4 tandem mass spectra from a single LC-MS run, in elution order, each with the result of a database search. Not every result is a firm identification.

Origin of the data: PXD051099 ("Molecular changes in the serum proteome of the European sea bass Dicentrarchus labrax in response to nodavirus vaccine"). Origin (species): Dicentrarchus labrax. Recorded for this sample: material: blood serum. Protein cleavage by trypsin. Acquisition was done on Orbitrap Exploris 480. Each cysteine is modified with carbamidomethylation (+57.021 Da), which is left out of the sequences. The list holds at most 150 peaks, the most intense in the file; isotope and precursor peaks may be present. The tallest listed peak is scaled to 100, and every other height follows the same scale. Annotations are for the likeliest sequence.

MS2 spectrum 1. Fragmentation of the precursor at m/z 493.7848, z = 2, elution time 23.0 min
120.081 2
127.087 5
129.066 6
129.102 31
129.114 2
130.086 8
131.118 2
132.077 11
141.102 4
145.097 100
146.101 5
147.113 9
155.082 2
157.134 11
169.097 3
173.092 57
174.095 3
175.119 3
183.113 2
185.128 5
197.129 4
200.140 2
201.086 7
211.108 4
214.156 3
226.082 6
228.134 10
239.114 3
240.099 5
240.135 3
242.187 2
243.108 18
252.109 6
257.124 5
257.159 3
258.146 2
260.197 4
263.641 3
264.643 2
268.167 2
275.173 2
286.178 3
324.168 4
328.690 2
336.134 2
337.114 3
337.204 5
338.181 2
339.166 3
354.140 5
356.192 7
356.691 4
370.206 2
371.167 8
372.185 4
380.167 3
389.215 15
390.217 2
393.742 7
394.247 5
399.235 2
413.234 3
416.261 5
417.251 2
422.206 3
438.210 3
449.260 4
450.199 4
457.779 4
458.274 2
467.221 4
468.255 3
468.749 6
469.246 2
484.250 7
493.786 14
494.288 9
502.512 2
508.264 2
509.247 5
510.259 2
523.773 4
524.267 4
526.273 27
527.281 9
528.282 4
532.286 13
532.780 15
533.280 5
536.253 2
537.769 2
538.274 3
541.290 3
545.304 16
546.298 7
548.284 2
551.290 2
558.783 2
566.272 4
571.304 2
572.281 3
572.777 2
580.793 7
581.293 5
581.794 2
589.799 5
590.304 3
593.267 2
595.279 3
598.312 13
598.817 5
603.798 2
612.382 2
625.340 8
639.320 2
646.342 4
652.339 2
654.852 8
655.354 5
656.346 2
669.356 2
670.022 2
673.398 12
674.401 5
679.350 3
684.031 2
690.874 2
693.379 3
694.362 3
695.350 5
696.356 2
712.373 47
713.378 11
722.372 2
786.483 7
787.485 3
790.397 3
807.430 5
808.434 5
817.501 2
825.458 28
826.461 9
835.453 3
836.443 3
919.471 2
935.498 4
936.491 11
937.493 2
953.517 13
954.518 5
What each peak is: 175.119 y1+ | 416.261 y3+ | 545.304 y4+ | 673.398 y5+ | 337.204 y5++ | 786.483 y6+ | 393.742 y6++ | 201.086 b2+ | 571.304 b5+ | 399.235 y3-NH3+ | 328.690 y5-NH3++ | 449.260 y7-H2O++ | 173.092 a2+ | 286.178 a3+ | 493.786 prec++ | 129.114 imm. R | 174.095 a2+ M+1 | 394.247 y6++ M+1 | 494.288 prec++ M+1 | 674.401 y5+ M+1 | 787.485 y6+ M+1
Sequence: AEIKELQR
Confidence: 60%
Also possible: something else, 40%

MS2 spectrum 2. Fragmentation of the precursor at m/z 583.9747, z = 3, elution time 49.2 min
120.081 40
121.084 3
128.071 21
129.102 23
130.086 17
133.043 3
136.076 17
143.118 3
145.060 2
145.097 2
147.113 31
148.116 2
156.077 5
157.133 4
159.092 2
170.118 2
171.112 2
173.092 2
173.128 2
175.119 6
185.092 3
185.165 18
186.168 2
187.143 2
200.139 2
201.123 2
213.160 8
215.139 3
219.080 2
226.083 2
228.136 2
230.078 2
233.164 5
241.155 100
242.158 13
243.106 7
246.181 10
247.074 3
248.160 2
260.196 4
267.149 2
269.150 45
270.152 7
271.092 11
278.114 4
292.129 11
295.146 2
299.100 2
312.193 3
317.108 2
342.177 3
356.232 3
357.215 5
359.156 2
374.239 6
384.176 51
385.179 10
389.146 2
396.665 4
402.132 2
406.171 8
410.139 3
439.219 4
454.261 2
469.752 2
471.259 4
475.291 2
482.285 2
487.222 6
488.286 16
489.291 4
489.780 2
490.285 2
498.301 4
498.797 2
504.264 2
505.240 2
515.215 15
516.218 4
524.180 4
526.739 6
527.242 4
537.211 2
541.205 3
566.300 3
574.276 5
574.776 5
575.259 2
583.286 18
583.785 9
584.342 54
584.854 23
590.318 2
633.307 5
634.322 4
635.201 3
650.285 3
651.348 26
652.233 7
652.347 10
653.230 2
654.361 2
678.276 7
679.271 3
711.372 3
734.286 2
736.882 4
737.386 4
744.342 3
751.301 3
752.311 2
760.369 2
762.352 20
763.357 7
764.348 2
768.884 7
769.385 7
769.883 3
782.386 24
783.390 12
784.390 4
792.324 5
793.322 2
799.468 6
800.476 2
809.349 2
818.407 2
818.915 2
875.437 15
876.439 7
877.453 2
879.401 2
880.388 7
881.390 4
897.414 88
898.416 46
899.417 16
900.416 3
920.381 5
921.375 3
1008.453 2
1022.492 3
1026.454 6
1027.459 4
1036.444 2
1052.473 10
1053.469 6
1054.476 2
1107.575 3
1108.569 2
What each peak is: 147.113 y1+ | 248.160 y2+ | 475.291 y4+ | 590.318 y5+ | 1107.575 y9+ | 711.372 y12++ | 768.884 y13++ | 818.407 y14++ | 213.160 b2+ | 129.102 y1-H2O+ | 130.086 y1-NH3+ | 173.092 y3-NH3++ | 736.882 y13-CH4SO++ | 760.369 y13-NH3++ | 185.165 a2+ | 148.116 y1+ M+1 | 186.168 a2+ M+1 | 737.386 y13-CH4SO++ M+1 | 769.385 y13++ M+1 | 769.883 y13++ M+2 | 818.915 y14++ M+1 | 1108.569 y9+ M+1
Sequence: LVDNSIEM(+15.99)LKDINTK isolated at M+1
Confidence: 60%
Also possible: something else, 40%

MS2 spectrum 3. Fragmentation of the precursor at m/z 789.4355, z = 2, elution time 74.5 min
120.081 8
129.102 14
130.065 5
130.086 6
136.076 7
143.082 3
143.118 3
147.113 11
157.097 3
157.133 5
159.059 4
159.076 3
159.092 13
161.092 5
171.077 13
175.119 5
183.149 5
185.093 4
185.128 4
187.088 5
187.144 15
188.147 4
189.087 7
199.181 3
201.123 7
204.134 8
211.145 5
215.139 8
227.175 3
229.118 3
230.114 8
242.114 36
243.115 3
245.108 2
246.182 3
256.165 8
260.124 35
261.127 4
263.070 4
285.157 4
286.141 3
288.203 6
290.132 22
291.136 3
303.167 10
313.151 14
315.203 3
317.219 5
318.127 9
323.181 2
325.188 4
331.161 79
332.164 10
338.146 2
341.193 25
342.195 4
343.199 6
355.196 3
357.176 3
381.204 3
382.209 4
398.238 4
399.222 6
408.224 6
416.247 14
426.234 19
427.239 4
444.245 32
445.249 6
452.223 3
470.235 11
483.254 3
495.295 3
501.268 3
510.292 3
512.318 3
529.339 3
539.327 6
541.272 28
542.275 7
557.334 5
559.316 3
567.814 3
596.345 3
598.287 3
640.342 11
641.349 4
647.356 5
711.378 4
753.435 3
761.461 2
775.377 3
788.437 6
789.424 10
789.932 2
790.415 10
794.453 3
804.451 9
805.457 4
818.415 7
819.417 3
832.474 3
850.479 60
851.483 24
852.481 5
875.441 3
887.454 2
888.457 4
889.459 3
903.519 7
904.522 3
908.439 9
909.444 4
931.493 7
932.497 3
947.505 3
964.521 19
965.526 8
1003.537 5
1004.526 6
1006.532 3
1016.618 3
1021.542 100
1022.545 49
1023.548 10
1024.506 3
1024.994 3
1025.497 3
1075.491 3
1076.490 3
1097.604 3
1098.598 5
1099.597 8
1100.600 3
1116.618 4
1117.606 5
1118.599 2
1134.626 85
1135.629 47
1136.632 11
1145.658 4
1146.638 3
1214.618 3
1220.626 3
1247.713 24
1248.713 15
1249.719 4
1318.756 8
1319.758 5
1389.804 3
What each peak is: 147.113 y1+ | 204.134 y2+ | 341.193 y3+ | 470.235 y4+ | 541.272 y5+ | 640.342 y6+ | 850.479 y8+ | 964.521 y9+ | 1021.542 y10+ | 1134.626 y11+ | 567.814 y11++ | 1247.713 y12+ | 1318.756 y13+ | 189.087 b2+ | 260.124 b3+ | 331.161 b4+ | 444.245 b5+ | 557.334 b6+ | 129.102 y1-H2O+ | 130.086 y1-NH3+ | 323.181 y3-H2O+ | 452.223 y4-H2O+ | 832.474 y8-H2O+ | 1003.537 y10-H2O+ | 1004.526 y10-NH3+ | 1116.618 y11-H2O+ | 1117.606 y11-NH3+ | 171.077 b2-H2O+ | 242.114 b3-H2O+ | 313.151 b4-H2O+ | 426.234 b5-H2O+ | 596.345 b7-H2O+ | 161.092 a2+ | 303.167 a4+ | 529.339 a6+ | 143.082 internal AA | 157.133 internal AI-CO | 159.076 internal SA | 183.149 internal PL-CO | 185.128 internal AI | 199.181 internal IL-CO | 211.145 internal PL | 227.175 internal IL | 230.114 internal SAA | 256.165 internal AAI | 285.157 internal LGN | 325.188 internal NPL | 338.146 internal AEH | 343.199 internal SAAI | 382.209 internal LGNP | 398.238 internal ILGN | 510.292 internal PLVAE | 647.356 internal PLVAEH | 243.115 b3-H2O+ M+1 | 261.127 b3+ M+1 | 332.164 b4+ M+1 | 342.195 y3+ M+1 | 427.239 b5-H2O+ M+1 | 445.249 b5+ M+1 | 542.275 y5+ M+1 | 641.349 y6+ M+1 | 851.483 y8+ M+1 | 852.481 y8+ M+2 | 965.526 y9+ M+1 | 1022.545 y10+ M+1 | 1023.548 y10+ M+2 | 1135.629 y11+ M+1 | 1136.632 y11+ M+2 | 1248.713 y12+ M+1 | 1249.719 y12+ M+2 | 1319.758 y13+ M+1
Sequence: TSAAILGNPLVAEHGK
Confidence: 99%
Also possible: none found

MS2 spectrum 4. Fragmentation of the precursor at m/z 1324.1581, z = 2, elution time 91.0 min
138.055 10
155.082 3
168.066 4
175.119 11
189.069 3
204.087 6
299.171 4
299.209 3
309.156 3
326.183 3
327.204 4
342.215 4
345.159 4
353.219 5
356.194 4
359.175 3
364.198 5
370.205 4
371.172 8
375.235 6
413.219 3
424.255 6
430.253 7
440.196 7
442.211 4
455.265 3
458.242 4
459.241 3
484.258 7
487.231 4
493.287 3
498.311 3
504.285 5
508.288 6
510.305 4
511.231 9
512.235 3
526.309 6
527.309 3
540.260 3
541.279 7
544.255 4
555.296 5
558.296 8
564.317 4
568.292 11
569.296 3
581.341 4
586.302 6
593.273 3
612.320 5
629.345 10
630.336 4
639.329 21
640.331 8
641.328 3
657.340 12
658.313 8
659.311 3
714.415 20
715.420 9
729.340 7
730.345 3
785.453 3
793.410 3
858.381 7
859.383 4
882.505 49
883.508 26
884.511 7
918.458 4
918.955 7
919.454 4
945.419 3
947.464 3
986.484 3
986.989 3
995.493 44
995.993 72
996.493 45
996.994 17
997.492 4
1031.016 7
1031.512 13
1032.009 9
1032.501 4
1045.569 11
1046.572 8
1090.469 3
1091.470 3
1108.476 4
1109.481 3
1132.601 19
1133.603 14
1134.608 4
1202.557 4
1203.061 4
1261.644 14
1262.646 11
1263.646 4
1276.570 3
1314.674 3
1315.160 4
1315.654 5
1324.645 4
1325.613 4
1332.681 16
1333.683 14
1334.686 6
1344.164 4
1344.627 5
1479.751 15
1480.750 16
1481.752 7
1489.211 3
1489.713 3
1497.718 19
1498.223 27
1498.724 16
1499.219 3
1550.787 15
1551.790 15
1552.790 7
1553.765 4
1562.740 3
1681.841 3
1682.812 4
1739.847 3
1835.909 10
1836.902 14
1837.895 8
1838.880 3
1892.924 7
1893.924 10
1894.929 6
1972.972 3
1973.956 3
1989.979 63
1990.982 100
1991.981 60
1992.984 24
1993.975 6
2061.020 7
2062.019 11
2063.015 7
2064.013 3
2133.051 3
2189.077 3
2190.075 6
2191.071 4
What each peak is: 175.119 y1+ | 375.235 y3+ | 714.415 y6+ | 785.453 y7+ | 882.505 y8+ | 1045.569 y9+ | 1132.601 y10+ | 1261.644 y11+ | 1332.681 y12+ | 1479.751 y13+ | 1550.787 y14+ | 1681.841 y15+ | 1835.909 y17+ | 918.458 y17++ | 1892.924 y18+ | 1989.979 y19+ | 995.493 y19++ | 2061.020 y20+ | 1031.016 y20++ | 2189.077 y22+ | 189.069 b2+ | 345.159 b4+ | 458.242 b5+ | 586.302 b7+ | 657.340 b8+ | 986.484 y19-H2O++ | 568.292 b7-H2O+ | 639.329 b8-H2O+ | 793.410 b10-H2O+ | 629.345 a8+ | 155.082 internal PG | 299.171 internal GLGA | 309.156 internal PGPG | 327.204 internal GVGL | 440.196 internal PGPGM | 511.231 internal PGPGMA | 512.235 internal PGPGMA M+1 | 569.296 b7-H2O+ M+1 | 640.331 b8-H2O+ M+1 | 715.420 y6+ M+1 | 883.508 y8+ M+1 | 884.511 y8+ M+2 | 918.955 y17++ M+1 | 919.454 y17++ M+2 | 986.989 y19-H2O++ M+1 | 995.993 y19++ M+1 | 996.493 y19++ M+2 | 996.994 y19++ M+3 | 1031.512 y20++ M+1 | 1032.009 y20++ M+2 | 1046.572 y9+ M+1 | 1133.603 y10+ M+1 | 1134.608 y10+ M+2 | 1262.646 y11+ M+1 | 1263.646 y11+ M+2 | 1333.683 y12+ M+1 | 1334.686 y12+ M+2 | 1480.750 y13+ M+1 | 1481.752 y13+ M+2 | 1551.790 y14+ M+1 | 1552.790 y14+ M+2 | 1836.902 y17+ M+1 | 1837.895 y17+ M+2 | 1893.924 y18+ M+1 | 1894.929 y18+ M+2 | 1990.982 y19+ M+1 | 1991.981 y19+ M+2 | 1992.984 y19+ M+3 | 2062.019 y20+ M+1 | 2063.015 y20+ M+2 | 2064.013 y20+ M+3 | 2190.075 y22+ M+1 | 2191.071 y22+ M+2
Sequence: MGVGLGAAPGPGMAFAESYPAPIETVR isolated at M+1
Confidence: 99%
Also possible: none found